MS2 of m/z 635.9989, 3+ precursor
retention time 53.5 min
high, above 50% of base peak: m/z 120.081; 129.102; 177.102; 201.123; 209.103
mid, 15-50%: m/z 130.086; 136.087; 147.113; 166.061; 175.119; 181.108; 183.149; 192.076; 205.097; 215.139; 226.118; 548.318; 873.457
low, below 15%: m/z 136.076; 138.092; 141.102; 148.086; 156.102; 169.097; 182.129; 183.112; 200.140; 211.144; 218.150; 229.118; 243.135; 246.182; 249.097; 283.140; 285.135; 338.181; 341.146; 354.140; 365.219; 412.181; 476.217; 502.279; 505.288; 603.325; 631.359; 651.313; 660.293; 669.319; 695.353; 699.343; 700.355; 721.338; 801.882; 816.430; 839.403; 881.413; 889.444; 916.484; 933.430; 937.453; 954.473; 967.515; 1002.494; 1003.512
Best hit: AHPQGEKELAELTHFAK
Probability: 90%
Formula: C85H132N24O26
Monoisotopic mass: 1904.9745 Da
Bonds covered: 7 of 16
From protein: oligopeptidase A (prlC, B4F015)
Location: 305-321
Taxon: Proteus mirabilis
Ion assignments: Imm-F 120.081; y1-18 129.102; y1-17 130.086; y1 147.113; a2 181.108; y3^2 183.112; y2-18 200.140; y2-17 201.123; b2 209.103; y2 218.150; internal-PQG 283.140; y3 365.219; internal-PQGE 412.181; y4 502.279; y5 603.325; internal-PQGEKE 669.319; y8 916.484

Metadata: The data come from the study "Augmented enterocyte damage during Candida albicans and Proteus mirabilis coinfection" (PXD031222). The study covers Candida albicans and Proteus mirabilis HI4320. Conditions of this sample: strain: HI4320; medium: KBM cell culture medium; treatment: none (unconditioned medium); time: 5 h. The peptides come from proteins digested with trypsin. Acquisition instrument: Q Exactive HF.